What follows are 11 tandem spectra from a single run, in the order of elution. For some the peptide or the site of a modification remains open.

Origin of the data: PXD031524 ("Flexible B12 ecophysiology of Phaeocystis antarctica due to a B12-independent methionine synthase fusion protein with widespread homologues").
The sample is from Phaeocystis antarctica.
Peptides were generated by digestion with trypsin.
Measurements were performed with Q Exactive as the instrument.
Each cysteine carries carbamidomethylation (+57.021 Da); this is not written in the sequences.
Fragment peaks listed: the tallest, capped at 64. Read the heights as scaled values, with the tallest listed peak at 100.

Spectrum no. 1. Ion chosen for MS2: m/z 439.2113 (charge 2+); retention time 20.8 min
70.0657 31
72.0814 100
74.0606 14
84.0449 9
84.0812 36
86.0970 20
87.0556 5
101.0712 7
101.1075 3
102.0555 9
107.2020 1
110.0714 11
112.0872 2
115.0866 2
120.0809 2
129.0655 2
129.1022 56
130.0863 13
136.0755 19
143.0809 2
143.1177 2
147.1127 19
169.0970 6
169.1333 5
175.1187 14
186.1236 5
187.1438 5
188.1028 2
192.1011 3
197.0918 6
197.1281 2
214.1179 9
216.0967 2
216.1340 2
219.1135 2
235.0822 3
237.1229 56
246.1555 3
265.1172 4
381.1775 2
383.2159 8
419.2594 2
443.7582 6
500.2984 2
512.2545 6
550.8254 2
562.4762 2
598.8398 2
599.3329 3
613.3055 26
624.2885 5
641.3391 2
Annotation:
175.1187 → y1 +R
246.1555 → y2 +A
383.2159 → y3 +H
512.2545 → y4 +E
613.3055 → y5 +T
265.1172 → b2 +TY
74.0606 → a1
237.1229 → a2
84.0449 → immonium E-H2O
102.0555 → immonium E
110.0714 → immonium H
112.0872 → immonium R-NH3
136.0755 → immonium Y
Best candidate: TYTEHAR (80%); or something unlisted (20%)

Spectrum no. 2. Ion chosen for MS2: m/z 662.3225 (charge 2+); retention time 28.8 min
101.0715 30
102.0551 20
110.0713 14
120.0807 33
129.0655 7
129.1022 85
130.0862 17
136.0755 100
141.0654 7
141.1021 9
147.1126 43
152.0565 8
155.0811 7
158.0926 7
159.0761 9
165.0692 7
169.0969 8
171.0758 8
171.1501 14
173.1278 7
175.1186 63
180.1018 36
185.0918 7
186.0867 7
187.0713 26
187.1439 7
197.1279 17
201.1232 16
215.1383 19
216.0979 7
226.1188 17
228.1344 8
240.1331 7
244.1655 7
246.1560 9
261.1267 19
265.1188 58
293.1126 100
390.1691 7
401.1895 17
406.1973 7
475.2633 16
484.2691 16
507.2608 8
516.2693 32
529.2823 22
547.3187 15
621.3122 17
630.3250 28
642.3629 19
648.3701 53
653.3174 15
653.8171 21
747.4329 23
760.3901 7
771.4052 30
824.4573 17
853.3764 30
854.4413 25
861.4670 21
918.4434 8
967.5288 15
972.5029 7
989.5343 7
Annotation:
175.1186 → y1 +R
246.1560 → y2 +A
547.3187 → y5 +STL
648.3701 → y6 +T
747.4329 → y7 +V
989.5343 → y9 +QN
187.0713 → b2 +GE
158.0926 → y1-NH3
972.5029 → y9-NH3
159.0761 → a2
101.0715 → immonium Q
102.0551 → immonium E
Best candidate: GEM(ox)QNVTSTLAR at M+1 (99%)
Monoisotopic mass: 1321.6296 Da

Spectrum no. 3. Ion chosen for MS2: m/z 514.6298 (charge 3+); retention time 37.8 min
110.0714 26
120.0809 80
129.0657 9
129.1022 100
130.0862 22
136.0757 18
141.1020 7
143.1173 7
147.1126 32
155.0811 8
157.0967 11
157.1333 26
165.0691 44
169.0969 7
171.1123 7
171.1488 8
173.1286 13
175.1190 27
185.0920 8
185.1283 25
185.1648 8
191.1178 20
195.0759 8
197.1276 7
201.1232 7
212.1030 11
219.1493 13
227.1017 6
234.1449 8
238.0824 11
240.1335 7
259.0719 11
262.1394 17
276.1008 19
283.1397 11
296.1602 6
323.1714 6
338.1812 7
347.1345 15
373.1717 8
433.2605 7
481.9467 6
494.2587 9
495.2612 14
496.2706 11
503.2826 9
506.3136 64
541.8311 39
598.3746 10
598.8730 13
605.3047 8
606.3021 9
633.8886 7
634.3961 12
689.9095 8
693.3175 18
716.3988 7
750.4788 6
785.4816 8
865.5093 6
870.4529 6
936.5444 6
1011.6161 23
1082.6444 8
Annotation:
147.1126 → y1 +K
262.1394 → y2 +D
503.2826 → y4 +LQ
1011.6161 → y9
506.3136 → y9^2
1082.6444 → y10 +A
541.8311 → y10^2
598.3746 → y11^2 +I
633.8886 → y12^2 +A
276.1008 → b2 +M(ox)Q
347.1345 → b3 +A
129.1022 → y1-H2O
130.0862 → y1-NH3
373.1717 → y3-NH3
212.1030 → b2-CH4SO
259.0719 → b2-NH3
283.1397 → b3-CH4SO
240.1335 → internal APA
598.8730 → y11^2 13C
Best candidate: M(ox)QAIAPAAK(me3)VLQDK (85%); or something unlisted (15%)
Monoisotopic mass: 1540.8647 Da

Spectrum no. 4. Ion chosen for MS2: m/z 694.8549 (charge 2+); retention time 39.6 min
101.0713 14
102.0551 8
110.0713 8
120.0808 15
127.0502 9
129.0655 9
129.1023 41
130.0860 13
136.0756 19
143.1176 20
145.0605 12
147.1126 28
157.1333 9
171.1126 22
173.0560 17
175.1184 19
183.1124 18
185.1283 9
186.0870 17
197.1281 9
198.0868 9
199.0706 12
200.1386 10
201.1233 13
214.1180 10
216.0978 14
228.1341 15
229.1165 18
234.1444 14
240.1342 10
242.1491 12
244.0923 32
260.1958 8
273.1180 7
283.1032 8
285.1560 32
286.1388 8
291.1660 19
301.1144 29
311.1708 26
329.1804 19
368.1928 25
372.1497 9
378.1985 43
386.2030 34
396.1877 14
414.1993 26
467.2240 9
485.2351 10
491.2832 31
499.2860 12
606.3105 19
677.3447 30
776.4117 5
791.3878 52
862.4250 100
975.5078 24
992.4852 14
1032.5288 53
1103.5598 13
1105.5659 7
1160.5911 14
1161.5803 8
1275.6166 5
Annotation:
147.1126 → y1 +K
234.1444 → y2 +S
291.1660 → y3 +G
378.1985 → y4 +S
491.2832 → y5 +L
606.3105 → y6 +D
677.3447 → y7 +A
791.3878 → y8 +N
862.4250 → y9 +A
975.5078 → y10 +L
1032.5288 → y11 +G
1103.5598 → y12 +A
1160.5911 → y13 +G
1275.6166 → y14 +N(deam)
229.1165 → b2 +LN(deam)
286.1388 → b3 +G
414.1993 → b5 +AG
129.1023 → y1-H2O
130.0860 → y1-NH3
396.1877 → b5-H2O
201.1233 → a2
386.2030 → a5
101.0713 → internal GA-CO
127.0502 → internal SG-H2O
129.0655 → internal GA
143.1176 → internal GL-CO
145.0605 → internal SG
157.1333 → internal LA-CO
171.1126 → internal GL
173.0560 → internal N(deam)G
185.1283 → internal LA
186.0870 → internal AN
242.1491 → internal AGL
244.0923 → internal N(deam)GA
301.1144 → internal NAD
372.1497 → internal ANAD
Best candidate: LN(deam)GAGLANADLSGSK (98%)
Monoisotopic mass: 1387.6943 Da

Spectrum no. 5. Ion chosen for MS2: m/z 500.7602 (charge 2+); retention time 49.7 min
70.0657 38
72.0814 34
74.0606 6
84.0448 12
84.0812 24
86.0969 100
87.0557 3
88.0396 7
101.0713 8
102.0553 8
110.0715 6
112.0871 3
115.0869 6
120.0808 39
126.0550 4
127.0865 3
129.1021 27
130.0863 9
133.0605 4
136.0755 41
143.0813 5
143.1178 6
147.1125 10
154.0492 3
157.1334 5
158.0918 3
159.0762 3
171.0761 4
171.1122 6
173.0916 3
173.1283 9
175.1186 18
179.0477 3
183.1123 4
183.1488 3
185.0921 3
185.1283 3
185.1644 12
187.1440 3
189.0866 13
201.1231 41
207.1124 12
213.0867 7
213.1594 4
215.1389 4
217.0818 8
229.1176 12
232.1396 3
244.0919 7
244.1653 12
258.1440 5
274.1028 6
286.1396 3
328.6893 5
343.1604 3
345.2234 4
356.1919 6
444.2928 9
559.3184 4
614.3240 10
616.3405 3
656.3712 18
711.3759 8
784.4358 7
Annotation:
175.1186 → y1 +R
232.1396 → y2 +G
345.2234 → y3 +L
444.2928 → y4 +V
559.3184 → y5 +D
656.3712 → y6 +P
328.6893 → y6^2
229.1176 → b2 +DL
158.0918 → y1-NH3
88.0396 → a1
201.1231 → a2
143.1178 → internal LG-CO
171.1122 → internal LG
185.0921 → internal DP-CO
185.1644 → internal VL-CO
213.0867 → internal DP
213.1594 → internal VL
70.0657 → immonium P
72.0814 → immonium V
86.0969 → immonium L/I
112.0871 → immonium R-NH3
Best candidate: DLDPDVLGR at M+1 (95%)
Monoisotopic mass: 998.5033 Da

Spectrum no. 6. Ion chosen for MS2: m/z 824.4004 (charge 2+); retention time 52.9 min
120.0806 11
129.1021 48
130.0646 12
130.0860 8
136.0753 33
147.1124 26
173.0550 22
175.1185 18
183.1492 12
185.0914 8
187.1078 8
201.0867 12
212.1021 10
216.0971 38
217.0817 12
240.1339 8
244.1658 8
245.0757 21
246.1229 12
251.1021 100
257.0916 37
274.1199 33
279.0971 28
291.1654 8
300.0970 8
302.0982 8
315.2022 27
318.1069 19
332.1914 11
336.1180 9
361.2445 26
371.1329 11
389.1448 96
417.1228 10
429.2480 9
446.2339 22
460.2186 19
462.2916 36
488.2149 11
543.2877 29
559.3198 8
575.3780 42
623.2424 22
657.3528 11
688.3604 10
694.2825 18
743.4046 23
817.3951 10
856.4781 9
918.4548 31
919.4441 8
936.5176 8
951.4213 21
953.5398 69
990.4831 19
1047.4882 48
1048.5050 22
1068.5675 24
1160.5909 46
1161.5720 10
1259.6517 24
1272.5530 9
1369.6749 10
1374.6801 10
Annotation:
147.1124 → y1 +K
332.1914 → y3 +GQ
446.2339 → y4 +N
559.3198 → y5 +L
688.3604 → y6 +E
817.3951 → y7 +E
918.4548 → y8 +T
1047.4882 → y9 +E
1160.5909 → y10 +I
1259.6517 → y11 +V
1374.6801 → y12 +D
274.1199 → b2 +AW(ox)
389.1448 → b3 +D
488.2149 → b4 +V
129.1021 → y1-H2O
130.0860 → y1-NH3
371.1329 → b3-H2O
246.1229 → a2
460.2186 → a4
Best candidate: AW(ox)DVIETEELNGQK (75%); or something unlisted (25%)

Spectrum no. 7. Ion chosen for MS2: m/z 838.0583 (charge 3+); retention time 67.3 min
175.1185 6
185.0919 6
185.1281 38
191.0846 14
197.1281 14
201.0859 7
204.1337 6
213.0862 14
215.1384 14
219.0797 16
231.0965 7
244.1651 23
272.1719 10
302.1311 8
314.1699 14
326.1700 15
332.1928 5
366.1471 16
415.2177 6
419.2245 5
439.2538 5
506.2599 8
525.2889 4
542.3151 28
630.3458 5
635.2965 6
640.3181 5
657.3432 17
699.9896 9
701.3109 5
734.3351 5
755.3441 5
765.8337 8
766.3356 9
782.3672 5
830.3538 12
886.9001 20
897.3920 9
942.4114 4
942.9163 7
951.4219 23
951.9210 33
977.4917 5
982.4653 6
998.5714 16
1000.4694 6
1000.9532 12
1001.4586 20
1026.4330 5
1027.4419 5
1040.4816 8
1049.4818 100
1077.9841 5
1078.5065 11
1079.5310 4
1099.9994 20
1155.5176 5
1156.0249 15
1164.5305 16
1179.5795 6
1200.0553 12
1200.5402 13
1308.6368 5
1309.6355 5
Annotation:
175.1185 → y1 +R
272.1719 → y2 +P
542.3151 → y4 +NR
657.3432 → y5 +D
1000.4694 → y8 +EVD
701.3109 → y11^2 +EE(me)E
765.8337 → y12^2 +E
830.3538 → y13^2 +E
886.9001 → y14^2 +L
951.4219 → y15^2 +E
1000.9532 → y16^2 +V
1049.4818 → y17^2 +P
1099.9994 → y18^2 +T
1164.5305 → y19^2 +E
1200.0553 → y20^2 +A
185.1281 → b2 +LA
314.1699 → b3 +E
415.2177 → b4 +T
525.2889 → y4-NH3
640.3181 → y5-NH3
755.3441 → y6-NH3
982.4653 → y8-H2O
942.4114 → y15-H2O^2
942.9163 → y15-NH3^2
1040.4816 → y17-H2O^2
1155.5176 → y19-H2O^2
1156.0249 → y19-NH3^2
197.1281 → internal PV
201.0859 → internal AE
213.0862 → internal ET-H2O
231.0965 → internal ET
326.1700 → internal PVE
439.2538 → internal PVEL
766.3356 → y12^2 13C
951.9210 → y15^2 13C
1001.4586 → y16^2 13C
Best candidate: LAETPVELEEEE(me)EEVDDNRPR (25%); or LAETPVELEEE(me)EEEVDDNRPR (25%); or LAETPVELEEEEE(me)EVDDNRPR (25%); or LAETPVELEEEEEE(me)VDDNRPR (5%); or something unlisted (20%)
The fragments leave the site open.

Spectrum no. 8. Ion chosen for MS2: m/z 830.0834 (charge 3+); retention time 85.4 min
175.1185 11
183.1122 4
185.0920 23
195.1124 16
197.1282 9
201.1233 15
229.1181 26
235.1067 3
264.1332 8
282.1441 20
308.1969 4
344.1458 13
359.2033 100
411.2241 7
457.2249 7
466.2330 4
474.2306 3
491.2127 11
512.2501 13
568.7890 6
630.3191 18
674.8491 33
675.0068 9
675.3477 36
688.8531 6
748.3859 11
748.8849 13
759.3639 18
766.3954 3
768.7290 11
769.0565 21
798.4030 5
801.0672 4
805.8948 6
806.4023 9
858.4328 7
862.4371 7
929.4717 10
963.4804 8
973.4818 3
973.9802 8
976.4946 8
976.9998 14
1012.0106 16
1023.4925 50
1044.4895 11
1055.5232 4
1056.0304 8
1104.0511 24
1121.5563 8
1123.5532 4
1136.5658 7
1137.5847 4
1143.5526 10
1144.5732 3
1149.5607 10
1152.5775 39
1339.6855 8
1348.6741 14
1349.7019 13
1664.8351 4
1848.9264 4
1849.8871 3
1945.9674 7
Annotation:
175.1185 → y1 +R
359.2033 → y3 +PS
474.2306 → y4 +D
630.3191 → y6 +GV
759.3639 → y7 +E
858.4328 → y8 +V
929.4717 → y9 +A
1044.4895 → y10 +D
1143.5526 → y11 +V
1339.6855 → y13 +PV
963.4804 → y19^2
1012.0106 → y20^2 +P
1055.5232 → y21^2 +S
1104.0511 → y22^2 +P
1152.5775 → y23^2 +P
801.0672 → y24^3 +P
185.0920 → b2 +SP
282.1441 → b3 +P
466.2330 → b5 +PS
1149.5607 → b12
264.1332 → b3-H2O
1121.5563 → a12
195.1124 → internal PP
197.1282 → internal PV
201.1233 → internal VE-CO
229.1181 → internal VE
411.2241 → internal PVVD
1056.0304 → y21^2 13C
Best candidate: SPPPSPPPAEGLPVVDAVEGVDPSR and a sodium ion in place of a proton (+21.982 Da), position not fixed by the fragments (90%)

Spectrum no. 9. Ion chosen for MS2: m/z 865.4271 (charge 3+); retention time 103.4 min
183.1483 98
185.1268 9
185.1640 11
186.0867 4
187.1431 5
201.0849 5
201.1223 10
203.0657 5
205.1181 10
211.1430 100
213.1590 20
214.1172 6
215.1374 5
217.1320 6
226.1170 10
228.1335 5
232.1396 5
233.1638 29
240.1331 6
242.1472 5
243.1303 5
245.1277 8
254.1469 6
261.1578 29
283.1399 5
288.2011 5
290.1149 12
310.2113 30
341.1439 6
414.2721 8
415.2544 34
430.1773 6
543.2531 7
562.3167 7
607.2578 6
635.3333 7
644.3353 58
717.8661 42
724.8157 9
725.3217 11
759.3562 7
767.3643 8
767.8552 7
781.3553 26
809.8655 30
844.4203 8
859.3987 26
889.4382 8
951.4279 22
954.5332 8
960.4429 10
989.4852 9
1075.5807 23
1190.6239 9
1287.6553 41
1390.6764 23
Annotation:
205.1181 → y2 +VS
415.2544 → y4 +PI
562.3167 → y5 +F
607.2578 → b6
724.8157 → b14^2
781.3553 → b15^2 +L
809.8655 → b16^2 +G
859.3987 → b17^2 +V
960.4429 → b19^2 +DS
951.4279 → b19-H2O^2
725.3217 → b14^2 13C
Best candidate: AAMM(diox)GITGM(ox)ITHNALGVDSLFPIVS (15%); or AAM(ox)M(diox)GITGMITHNALGVDSLFPIVS (10%); or AAM(ox)MGITGM(diox)ITHNALGVDSLFPIVS (10%); or something unlisted (65%)
The fragments leave the site open.

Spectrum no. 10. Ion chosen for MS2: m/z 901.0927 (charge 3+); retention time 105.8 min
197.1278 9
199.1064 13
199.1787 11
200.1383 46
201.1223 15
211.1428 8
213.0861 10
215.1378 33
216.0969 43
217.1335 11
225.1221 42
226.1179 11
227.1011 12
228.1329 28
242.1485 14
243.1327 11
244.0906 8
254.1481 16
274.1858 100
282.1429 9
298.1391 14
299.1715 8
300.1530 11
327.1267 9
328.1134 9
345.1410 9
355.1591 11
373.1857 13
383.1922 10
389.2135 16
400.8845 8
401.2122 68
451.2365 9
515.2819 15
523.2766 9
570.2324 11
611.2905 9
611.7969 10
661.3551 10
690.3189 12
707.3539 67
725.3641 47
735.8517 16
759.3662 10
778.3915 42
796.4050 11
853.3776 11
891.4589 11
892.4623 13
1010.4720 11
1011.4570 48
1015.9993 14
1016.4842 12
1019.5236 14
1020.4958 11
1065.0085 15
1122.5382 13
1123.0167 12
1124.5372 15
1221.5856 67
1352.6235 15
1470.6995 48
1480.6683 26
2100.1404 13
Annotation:
274.1858 → y2 +VR
389.2135 → y3 +D
690.3189 → y5 +WD
853.3776 → y6 +Y
1011.4570 → y8 +GT
1124.5372 → y9 +L
1221.5856 → y10 +P
611.2905 → y10^2
1065.0085 → y19^2
1122.5382 → y20^2 +D
216.0969 → b2 +NT
345.1410 → b3 +E
1480.6683 → b14
327.1267 → b3-H2O
328.1134 → b3-NH3
228.1329 → internal GLG
611.7969 → y10^2 13C
Best candidate: NTELDTGLGLDSIEPLGTYWDDVR with a sodium ion in place of a proton (+21.982 Da); the site is not settled (40%); or something unlisted (60%)

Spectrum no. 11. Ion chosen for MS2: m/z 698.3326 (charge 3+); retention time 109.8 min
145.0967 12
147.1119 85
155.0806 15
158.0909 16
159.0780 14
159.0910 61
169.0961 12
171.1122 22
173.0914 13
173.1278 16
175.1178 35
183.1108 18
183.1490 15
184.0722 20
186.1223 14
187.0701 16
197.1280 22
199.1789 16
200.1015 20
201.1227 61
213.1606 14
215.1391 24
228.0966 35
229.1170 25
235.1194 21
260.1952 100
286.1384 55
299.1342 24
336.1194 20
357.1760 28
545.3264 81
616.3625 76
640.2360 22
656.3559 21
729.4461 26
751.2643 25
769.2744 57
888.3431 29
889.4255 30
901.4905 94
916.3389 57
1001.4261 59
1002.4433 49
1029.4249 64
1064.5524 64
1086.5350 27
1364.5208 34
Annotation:
147.1119 → y1 +K
260.1952 → y2 +L
545.3264 → y5 +GLD
616.3625 → y6 +A
729.4461 → y7 +L
901.4905 → y9 +GD
1064.5524 → y10 +Y
640.2360 → b6
769.2744 → b7 +E
916.3389 → b8 +F
1029.4249 → b9 +I
1364.5208 → b12 +YGD
228.0966 → b3-H2O
299.1342 → b4-H2O
751.2643 → b7-H2O
888.3431 → a8
1001.4261 → a9
145.0967 → internal TA-CO
155.0806 → internal TA-H2O
171.1122 → internal GL
173.0914 → internal TA
201.1227 → internal DL-CO
229.1170 → internal DL
286.1384 → internal GDL
336.1194 → internal YGD
357.1760 → internal GDLA
159.0910 → immonium W
Best candidate: SGTAWDEFIYGDLAGLDLK plus a sodium ion in place of a proton (+21.982 Da), site not determined (90%)